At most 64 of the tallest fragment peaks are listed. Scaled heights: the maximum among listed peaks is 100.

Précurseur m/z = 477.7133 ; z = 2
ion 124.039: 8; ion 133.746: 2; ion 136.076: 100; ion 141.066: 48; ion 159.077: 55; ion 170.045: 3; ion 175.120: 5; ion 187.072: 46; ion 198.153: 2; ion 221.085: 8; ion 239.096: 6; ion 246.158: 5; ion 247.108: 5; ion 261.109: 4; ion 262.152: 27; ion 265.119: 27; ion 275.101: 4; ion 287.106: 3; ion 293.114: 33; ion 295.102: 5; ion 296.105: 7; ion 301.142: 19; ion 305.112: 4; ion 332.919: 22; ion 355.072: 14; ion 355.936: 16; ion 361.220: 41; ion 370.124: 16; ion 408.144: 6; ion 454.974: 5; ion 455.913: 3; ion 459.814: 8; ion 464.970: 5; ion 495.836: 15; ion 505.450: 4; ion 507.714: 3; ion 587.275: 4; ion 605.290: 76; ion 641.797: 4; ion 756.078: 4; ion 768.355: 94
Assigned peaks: 175.120 [y1+ +R], 262.152 [y2+ +S], 361.220 [y3+ +V], 605.290 [y5+ +ED], 768.355 [y6+ +Y], 187.072 [b2+ +GE], 587.275 [y5-H2O+], 159.077 [a2+], 265.119 [int(EY-CO)], 275.101 [int(EY-H2O)], 293.114 [int(EY)], 408.144 [int(YED)], 136.076 [Y immonium]
Best hit: GEYEDVSR
Confidence: 98%
Modified residues: none; Calculated monoisotopic mass: 953.4090 Da; Mass error: +3.1 ppm; Matched intensity: 68%; Backbone bonds with an ion: 5 of 7; Source protein: Tubulin-folding cofactor B (TBCB, Q99426); Neutral mass: 953.412 Da

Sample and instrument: Species: Homo sapiens. MS/MS fragmentation: HCD.